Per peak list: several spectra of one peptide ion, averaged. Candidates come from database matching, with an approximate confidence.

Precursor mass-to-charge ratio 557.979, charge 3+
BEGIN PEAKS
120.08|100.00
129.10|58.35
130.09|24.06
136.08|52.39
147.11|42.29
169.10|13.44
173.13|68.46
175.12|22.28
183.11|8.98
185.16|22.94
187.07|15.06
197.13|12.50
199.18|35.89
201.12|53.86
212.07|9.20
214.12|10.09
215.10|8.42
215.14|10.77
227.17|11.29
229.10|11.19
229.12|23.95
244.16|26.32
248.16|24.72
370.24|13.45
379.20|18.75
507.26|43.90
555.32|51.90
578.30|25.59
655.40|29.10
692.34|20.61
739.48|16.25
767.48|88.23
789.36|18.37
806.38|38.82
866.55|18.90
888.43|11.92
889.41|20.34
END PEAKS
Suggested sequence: LGRIDVLVNNAGAMTK
Certainty: 0.99
Cleavages seen: 9 of 15 | Species: Escherichia coli | Order taken from the database: L1-D5, V6-L7, G12-A13
Identified fragments: 129.10 y(1)-H2O; 130.09 y(1)-NH3; 147.11 y(1); 248.16 y(2); 379.20 y(3); 507.26 y(5); 555.32 b(5); 578.30 y(6); 692.34 y(7); 739.48 a(7); 767.48 b(7); 789.36 y(8)-NH3; 806.38 y(8); 866.55 b(8); 888.43 y(9)-NH3

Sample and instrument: Taxon: Escherichia coli. Fragmentation | HCD.